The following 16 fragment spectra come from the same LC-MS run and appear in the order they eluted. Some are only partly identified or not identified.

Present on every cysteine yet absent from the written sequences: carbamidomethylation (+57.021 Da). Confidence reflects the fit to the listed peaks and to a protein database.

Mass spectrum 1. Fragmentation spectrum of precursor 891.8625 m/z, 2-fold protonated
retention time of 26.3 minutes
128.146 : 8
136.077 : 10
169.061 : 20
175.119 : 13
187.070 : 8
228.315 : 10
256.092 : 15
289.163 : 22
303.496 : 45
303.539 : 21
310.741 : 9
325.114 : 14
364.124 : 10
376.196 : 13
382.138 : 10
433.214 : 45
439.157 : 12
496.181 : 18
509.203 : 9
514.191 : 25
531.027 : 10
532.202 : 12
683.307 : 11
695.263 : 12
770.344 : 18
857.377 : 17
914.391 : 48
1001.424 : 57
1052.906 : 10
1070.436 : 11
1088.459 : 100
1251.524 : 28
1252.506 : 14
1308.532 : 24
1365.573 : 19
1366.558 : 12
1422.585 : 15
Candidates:
  [+42.0106]-GSSSGGGYSSGSSSYGSGGR - moderate, 80%
  none of these - very weak, 20%
Observed mass: 1781.710 Da
Identified fragments: 136.077 [imm. Y], 169.061 [b2-H2O+], 175.119 [y1+], 187.070 [b2+], 256.092 [b3-H2O+], 289.163 [y3+], 376.196 [y4+], 433.214 [y5+], 514.191 [b7-H2O+], 532.202 [b7+], 683.307 [y7+], 695.263 [b8+], 770.344 [y8+], 857.377 [y9+], 914.391 [y10+], 1001.424 [y11+], 1070.436 [y12-H2O+], 1088.459 [y12+], 1251.524 [y13+], 1308.532 [y14+], 1365.573 [y15+], 1422.585 [y16+]

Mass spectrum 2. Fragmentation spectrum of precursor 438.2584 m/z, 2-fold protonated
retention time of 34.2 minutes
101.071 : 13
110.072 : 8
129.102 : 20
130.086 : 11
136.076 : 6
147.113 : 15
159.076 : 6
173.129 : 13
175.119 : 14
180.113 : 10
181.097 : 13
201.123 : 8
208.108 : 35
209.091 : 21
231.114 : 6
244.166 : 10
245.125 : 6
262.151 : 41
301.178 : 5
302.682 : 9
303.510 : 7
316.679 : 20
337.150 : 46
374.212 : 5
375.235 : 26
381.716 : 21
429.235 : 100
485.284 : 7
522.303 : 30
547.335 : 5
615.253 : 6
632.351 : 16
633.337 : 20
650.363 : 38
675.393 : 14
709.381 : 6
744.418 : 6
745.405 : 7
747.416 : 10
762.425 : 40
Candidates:
  KPQFISR - very strong, 98%
Elemental formula: C40H66N12O10
Share of listed intensity explained: 34%
Observed mass: 874.502 Da
Residues the ladder does not order: none
Identified fragments: 101.071 [imm. Q], 175.119 [y1+], 245.125 [y2-NH3+], 262.151 [y2+], 316.679 [y5-H2O++], 374.212 [y6++], 375.235 [y3+], 522.303 [y4+], 632.351 [y5-H2O+], 633.337 [y5-NH3+], 650.363 [y5+], 747.416 [y6+]
Probable co-eluting peptide: LSQRFPK (2+), giving 147.113 [y1+], 201.123 [b2+], 244.166 [y2+], 485.284 [b4+], 547.335 [y4+], 675.393 [y5+], 762.425 [y6+]

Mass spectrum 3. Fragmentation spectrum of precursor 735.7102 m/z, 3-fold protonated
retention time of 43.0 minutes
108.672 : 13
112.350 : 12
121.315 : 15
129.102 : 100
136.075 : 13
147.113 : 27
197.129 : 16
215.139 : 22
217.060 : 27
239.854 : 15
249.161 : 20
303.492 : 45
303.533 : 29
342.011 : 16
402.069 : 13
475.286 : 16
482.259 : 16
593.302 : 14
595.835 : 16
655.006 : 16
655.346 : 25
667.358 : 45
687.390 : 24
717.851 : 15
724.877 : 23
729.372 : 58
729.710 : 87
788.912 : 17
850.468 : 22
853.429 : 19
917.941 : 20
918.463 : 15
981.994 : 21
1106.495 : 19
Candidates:
  ELKEQ[+0.9840]QDSPGNKDFLQSLK - weak, 45%
  ELKEQQ[+0.9840]DSPGNKDFLQSLK - very weak, 35%
  ELKEQQDSPGNKDFLQSLK at M+1 - very weak, 5%
Organism: Homo sapiens
Observed mass: 2204.109 Da
Identified fragments for the leading candidate: 129.102 [y1-H2O+], 147.113 [y1+], 215.139 [a2+], 475.286 [y4+], 482.259 [b4-H2O+], 667.358 [y12++], 724.877 [y13++], 729.710 [precursor-H2O+++], 788.912 [y14++], 850.468 [y7+], 853.429 [y15++], 917.941 [y16++], 981.994 [y17++]

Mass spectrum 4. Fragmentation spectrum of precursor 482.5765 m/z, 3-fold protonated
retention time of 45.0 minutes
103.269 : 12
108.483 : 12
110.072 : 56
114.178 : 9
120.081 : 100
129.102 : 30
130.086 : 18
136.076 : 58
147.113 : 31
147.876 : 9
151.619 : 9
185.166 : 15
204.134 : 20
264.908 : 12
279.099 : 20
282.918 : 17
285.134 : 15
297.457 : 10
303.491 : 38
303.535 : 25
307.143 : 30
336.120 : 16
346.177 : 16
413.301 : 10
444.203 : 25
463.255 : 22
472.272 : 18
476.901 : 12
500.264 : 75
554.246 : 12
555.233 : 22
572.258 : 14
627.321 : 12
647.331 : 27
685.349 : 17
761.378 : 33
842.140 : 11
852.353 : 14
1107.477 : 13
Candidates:
  [+42.0106]-RLGMFNIQHCK - moderate, 80%
  none of these - very weak, 20%
Observed mass: 1444.708 Da
Identified fragments: 110.072 [imm. H], 120.081 [imm. F], 129.102 [y1-H2O+], 130.086 [y1-NH3+], 147.113 [y1+], 307.143 [y2+], 444.203 [y3+], 472.272 [a4+], 476.901 [precursor-NH3+++], 500.264 [b4+], 554.246 [y4-H2O+], 555.233 [y4-NH3+], 572.258 [y4+], 647.331 [b5+], 685.349 [y5+], 761.378 [b6+]

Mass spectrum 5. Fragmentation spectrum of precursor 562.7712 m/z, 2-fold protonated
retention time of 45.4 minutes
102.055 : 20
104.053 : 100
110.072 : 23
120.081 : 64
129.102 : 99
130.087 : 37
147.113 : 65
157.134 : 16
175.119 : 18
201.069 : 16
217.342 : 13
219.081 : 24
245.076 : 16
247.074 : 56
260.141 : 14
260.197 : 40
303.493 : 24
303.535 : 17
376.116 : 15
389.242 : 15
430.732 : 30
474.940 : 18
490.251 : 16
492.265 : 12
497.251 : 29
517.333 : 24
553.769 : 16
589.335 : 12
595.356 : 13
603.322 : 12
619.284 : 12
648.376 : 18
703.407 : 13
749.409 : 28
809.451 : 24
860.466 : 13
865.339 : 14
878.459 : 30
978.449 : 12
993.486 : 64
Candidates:
  MDETMKELK - very strong, 99%
Elemental formula: C46H81N11O17S2
Share of listed intensity explained: 70%
Organism: Homo sapiens
Observed mass: 1123.528 Da
Residues the ladder does not order: none
Identified fragments: 102.055 [imm. E], 104.053 [imm. M], 129.102 [y1-H2O+], 130.087 [y1-NH3+], 147.113 [y1+], 219.081 [a2+], 245.076 [internal-DE], 247.074 [b2+], 260.141 [internal-MK], 260.197 [y2+], 376.116 [b3+], 389.242 [y3+], 430.732 [y7-H2O++], 497.251 [y8++], 517.333 [y4+], 553.769 [precursor-H2O++], 648.376 [y5+], 749.409 [y6+], 860.466 [y7-H2O+], 865.339 [b7+], 878.459 [y7+], 993.486 [y8+]

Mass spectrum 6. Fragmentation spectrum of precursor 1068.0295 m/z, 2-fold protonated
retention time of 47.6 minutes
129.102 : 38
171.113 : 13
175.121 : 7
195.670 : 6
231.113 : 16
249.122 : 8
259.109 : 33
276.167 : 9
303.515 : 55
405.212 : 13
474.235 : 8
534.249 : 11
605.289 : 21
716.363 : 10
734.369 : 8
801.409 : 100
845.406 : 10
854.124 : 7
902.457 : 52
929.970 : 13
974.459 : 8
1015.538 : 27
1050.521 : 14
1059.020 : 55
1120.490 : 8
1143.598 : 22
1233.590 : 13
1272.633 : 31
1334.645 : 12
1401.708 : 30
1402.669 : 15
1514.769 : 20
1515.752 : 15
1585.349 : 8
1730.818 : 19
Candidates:
  [+42.0106]-AYKSELEEQLTPVAEETR - strong, 85%
  none of these - very weak, 15%
Elemental formula: C92H147N23O35
Share of listed intensity explained: 69%
Organism: Homo sapiens
Observed mass: 2134.044 Da
Residues the ladder does not order: A1-Y2, S4-E5
Identified fragments: 171.113 [internal-VA], 175.121 [y1+], 249.122 [a2+], 259.109 [b2-H2O+], 276.167 [y2+], 405.212 [b3+], 474.235 [b4-H2O+], 534.249 [y4+], 605.289 [y5+], 716.363 [b12++], 734.369 [b6+], 801.409 [y7+], 845.406 [b7-H2O+], 902.457 [y8+], 929.970 [y16++], 974.459 [b8-H2O+], 1015.538 [y9+], 1059.020 [precursor-H2O++], 1143.598 [y10+], 1233.590 [b10+], 1272.633 [y11+], 1334.645 [b11+], 1514.769 [y13+]

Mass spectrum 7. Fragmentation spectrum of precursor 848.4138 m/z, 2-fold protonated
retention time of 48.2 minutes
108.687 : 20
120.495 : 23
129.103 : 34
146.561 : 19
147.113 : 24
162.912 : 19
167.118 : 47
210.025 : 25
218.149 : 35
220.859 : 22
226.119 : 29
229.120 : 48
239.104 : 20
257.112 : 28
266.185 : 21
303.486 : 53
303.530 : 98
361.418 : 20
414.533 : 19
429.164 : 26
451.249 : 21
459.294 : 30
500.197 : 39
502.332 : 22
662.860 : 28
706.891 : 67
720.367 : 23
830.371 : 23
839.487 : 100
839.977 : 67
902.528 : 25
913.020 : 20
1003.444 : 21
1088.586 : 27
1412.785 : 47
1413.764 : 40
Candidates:
  [+42.0106]-DVDGAYMTKVDLQAK - moderate, 70%
  none of these - very weak, 30%
Observed mass: 1694.813 Da
Identified fragments: 129.103 [y1-H2O+], 147.113 [y1+], 218.149 [y2+], 229.120 [a2+], 239.104 [b2-H2O+], 257.112 [b2+], 429.164 [b4+], 459.294 [y4+], 500.197 [b5+], 662.860 [y12++], 720.367 [y13++], 902.528 [y8+]

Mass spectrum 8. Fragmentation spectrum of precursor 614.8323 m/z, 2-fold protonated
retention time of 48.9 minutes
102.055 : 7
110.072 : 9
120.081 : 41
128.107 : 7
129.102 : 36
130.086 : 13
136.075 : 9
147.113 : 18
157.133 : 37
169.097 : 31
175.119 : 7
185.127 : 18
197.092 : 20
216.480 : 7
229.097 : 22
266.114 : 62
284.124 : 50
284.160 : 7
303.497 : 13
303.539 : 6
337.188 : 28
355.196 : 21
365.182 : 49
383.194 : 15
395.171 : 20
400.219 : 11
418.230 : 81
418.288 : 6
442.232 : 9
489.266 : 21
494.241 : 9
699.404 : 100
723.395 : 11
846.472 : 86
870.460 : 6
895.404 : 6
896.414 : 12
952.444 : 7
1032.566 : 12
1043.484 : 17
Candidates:
  [+42.0106]-GPSVFPLAPSSK - strong, 90%
Elemental formula: C57H89N13O17
Share of listed intensity explained: 77%
Observed mass: 1227.650 Da
Residues the ladder does not order: G1-P2, P6-L7, P9-S11
Identified fragments: 120.081 [imm. F], 129.102 [y1-H2O+], 130.086 [y1-NH3+], 147.113 [y1+], 157.133 [internal-LA-CO], 169.097 [a2+], 185.127 [internal-LA], 197.092 [b2+], 266.114 [b3-H2O+], 284.124 [b3+], 284.160 [internal-PSV], 355.196 [a4+], 365.182 [b4-H2O+], 383.194 [b4+], 400.219 [y4-H2O+], 418.230 [y4+], 489.266 [y5+], 699.404 [y7+], 846.472 [y8+], 1032.566 [y10+]

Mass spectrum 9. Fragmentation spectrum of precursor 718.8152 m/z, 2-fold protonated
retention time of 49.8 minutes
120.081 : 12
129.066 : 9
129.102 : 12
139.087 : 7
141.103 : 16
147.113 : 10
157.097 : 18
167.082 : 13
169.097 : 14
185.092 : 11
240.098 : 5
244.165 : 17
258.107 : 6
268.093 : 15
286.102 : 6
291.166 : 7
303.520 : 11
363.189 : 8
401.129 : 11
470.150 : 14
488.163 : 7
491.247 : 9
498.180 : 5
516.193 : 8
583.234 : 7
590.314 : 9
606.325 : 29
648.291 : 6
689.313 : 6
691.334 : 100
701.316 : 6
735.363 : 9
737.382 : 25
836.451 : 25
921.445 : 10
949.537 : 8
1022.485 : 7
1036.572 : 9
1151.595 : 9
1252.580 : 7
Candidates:
  [+42.0106]-AADDTWEPFASGK - moderate, 75%
  none of these - very weak, 25%
Observed mass: 1435.616 Da
Identified fragments: 120.081 [imm. F], 129.102 [y1-H2O+], 147.113 [y1+], 157.097 [a2+], 167.082 [b2-H2O+], 185.092 [b2+], 291.166 [y3+], 498.180 [b5-H2O+], 516.193 [b5+], 606.325 [y6+], 735.363 [y7+], 921.445 [y8+], 1022.485 [y9+]

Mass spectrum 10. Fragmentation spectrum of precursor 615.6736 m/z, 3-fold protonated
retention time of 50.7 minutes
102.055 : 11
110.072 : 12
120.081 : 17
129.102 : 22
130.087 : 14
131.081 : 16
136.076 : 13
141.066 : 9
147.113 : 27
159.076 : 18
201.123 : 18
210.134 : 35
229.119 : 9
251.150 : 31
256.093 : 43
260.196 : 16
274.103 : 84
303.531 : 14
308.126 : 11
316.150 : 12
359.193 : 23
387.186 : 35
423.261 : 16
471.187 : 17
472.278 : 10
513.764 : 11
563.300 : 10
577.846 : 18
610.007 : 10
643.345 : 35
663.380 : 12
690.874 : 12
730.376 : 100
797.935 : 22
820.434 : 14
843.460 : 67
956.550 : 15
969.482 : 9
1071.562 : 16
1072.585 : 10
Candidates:
  LHTLFGDKLCTVATLR - weak, 55%
  none of these - weak, 45%
Observed mass: 1843.999 Da
Identified fragments: 110.072 [imm. H], 120.081 [imm. F], 251.150 [b2+], 610.007 [precursor-NH3+++], 690.874 [y12++], 797.935 [y14++], 820.434 [y7+]

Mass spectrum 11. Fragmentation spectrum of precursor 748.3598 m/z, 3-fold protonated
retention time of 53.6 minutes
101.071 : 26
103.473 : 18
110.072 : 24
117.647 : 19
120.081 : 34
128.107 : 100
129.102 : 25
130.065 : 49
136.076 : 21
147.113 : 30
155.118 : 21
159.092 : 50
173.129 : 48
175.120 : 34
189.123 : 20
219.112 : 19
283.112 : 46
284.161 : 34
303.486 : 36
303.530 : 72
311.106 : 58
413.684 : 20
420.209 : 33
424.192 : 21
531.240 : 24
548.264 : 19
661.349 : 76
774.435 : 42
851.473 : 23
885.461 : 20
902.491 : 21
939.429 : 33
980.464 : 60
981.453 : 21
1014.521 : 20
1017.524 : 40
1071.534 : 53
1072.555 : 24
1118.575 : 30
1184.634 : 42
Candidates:
  [+42.0106]-LQSGTHCLWTDQLLQGSEK - moderate, 80%
  none of these - very weak, 20%
Observed mass: 2242.058 Da
Identified fragments: 101.071 [imm. Q], 110.072 [imm. H], 128.107 [a1+], 129.102 [y1-H2O+], 147.113 [y1+], 159.092 [imm. W], 284.161 [b2+], 413.684 [b7++], 420.209 [y4+], 531.240 [y5-NH3+], 548.264 [y5+], 661.349 [y6+], 774.435 [y7+], 885.461 [y8-NH3+], 902.491 [y8+], 939.429 [b8+], 980.464 [y17++], 1017.524 [y9+], 1118.575 [y10+]

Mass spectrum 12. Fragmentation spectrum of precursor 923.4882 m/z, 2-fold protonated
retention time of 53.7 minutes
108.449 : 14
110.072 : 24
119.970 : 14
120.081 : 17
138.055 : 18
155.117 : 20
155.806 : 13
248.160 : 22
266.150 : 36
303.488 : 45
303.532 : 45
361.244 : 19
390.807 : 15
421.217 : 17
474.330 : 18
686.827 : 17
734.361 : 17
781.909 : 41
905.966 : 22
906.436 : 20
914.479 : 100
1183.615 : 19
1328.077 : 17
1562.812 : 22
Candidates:
  [+42.0106]-LQHLENELTHDIITK - weak, 50%
  none of these - weak, 50%
Observed mass: 1844.962 Da
Identified fragments: 110.072 [imm. H], 248.160 [y2+], 266.150 [b2-H2O+], 361.244 [y3+], 421.217 [b3+], 474.330 [y4+], 686.827 [b11++], 734.361 [b12-H2O++], 781.909 [y13++], 906.436 [b7+], 914.479 [precursor-H2O++], 1183.615 [y10+], 1562.812 [y13+]

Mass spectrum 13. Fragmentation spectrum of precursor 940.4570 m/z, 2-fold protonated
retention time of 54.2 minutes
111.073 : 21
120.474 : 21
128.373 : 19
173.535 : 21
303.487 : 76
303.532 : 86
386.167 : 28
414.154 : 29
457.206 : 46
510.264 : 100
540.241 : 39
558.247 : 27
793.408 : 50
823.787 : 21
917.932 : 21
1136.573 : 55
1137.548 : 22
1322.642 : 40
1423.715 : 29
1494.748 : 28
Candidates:
  [+42.0106]-SGAQATWTELPWPHEK - very weak, 35%
  none of these - moderate, 65%
Observed mass: 1878.899 Da
Identified fragments: 386.167 [b4+], 457.206 [b5+], 510.264 [y4+], 540.241 [b6-H2O+], 558.247 [b6+], 793.408 [y6+], 1136.573 [y9+], 1322.642 [y10+], 1423.715 [y11+], 1494.748 [y12+]

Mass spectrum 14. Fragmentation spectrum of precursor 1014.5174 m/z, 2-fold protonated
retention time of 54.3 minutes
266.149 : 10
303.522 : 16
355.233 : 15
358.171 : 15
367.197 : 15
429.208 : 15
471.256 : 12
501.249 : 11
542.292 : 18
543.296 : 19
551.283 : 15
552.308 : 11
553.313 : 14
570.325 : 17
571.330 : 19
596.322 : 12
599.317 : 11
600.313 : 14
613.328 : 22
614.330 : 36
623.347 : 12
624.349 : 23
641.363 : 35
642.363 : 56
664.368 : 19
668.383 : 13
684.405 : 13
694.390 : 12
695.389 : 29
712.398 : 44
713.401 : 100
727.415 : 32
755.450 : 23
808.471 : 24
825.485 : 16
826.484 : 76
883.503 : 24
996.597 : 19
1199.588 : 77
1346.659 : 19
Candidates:
  [+42.0106]-AAPSVTLFPPSSEELQANK - very weak, 30%
  none of these - moderate, 70%
Observed mass: 2027.020 Da
Identified fragments: 551.283 [b6-H2O+], 664.368 [b7-H2O+], 1199.588 [y11+], 1346.659 [y12+]

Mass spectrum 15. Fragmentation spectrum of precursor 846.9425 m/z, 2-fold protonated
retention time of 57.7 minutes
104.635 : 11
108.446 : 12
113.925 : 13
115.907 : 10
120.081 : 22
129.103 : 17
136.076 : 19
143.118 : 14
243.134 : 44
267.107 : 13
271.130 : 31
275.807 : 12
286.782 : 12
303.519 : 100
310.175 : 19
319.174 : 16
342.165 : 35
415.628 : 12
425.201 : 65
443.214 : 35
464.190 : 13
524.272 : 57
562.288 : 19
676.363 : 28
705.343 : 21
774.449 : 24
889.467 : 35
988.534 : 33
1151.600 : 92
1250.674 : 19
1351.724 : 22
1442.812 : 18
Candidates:
  [+42.0106]-DLATVYVDVLKDSGR - strong, 85%
  none of these - very weak, 15%
Elemental formula: C74H121N19O26
Share of listed intensity explained: 67%
Organism: Homo sapiens
Observed mass: 1691.870 Da
Residues the ladder does not order: D1-L2, V9-L10, K11-D12, S13-R15
Identified fragments: 136.076 [imm. Y], 243.134 [a2+], 271.130 [b2+], 319.174 [y3+], 342.165 [b3+], 425.201 [b4-H2O+], 443.214 [b4+], 524.272 [b5-H2O+], 562.288 [y5+], 676.363 [y12++], 705.343 [b6+], 774.449 [y7+], 889.467 [y8+], 988.534 [y9+], 1151.600 [y10+], 1250.674 [y11+], 1351.724 [y12+]

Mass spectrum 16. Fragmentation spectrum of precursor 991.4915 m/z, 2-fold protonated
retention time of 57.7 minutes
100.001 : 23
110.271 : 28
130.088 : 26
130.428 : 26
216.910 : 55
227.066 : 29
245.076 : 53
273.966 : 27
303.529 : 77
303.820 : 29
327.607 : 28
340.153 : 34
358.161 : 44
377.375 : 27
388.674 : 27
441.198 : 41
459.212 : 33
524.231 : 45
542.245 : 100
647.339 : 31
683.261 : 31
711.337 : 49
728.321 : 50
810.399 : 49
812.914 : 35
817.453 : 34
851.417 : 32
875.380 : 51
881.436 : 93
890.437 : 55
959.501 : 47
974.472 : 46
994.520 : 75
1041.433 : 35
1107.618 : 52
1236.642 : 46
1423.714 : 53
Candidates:
  [+42.0106]-DSITTWEILAVSM[+15.9949]SDKK - strong, 90%
Elemental formula: C86H140N20O31S
Share of listed intensity explained: 55%
Organism: Homo sapiens
Observed mass: 1980.968 Da
Residues the ladder does not order: D1-S2, T5-W6, S12-K17
Identified fragments: 130.088 [y1-NH3+], 227.066 [b2-H2O+], 245.076 [b2+], 340.153 [b3-H2O+], 358.161 [b3+], 441.198 [b4-H2O+], 459.212 [b4+], 542.245 [b5-H2O+], 647.339 [y6-CH4SO+], 711.337 [y6+], 728.321 [b6-H2O+], 810.399 [y7+], 812.914 [y14++], 875.380 [b7+], 881.436 [y8+], 994.520 [y9+], 1107.618 [y10+], 1236.642 [y11+]

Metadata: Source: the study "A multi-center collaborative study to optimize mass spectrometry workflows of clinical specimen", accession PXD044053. organism=Homo sapiens. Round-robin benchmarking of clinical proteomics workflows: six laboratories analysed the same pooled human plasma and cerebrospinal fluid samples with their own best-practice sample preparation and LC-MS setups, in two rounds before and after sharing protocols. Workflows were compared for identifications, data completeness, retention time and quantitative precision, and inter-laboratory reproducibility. Enzymatic digestion was performed using trypsin. MS/MS fragmentation: HCD.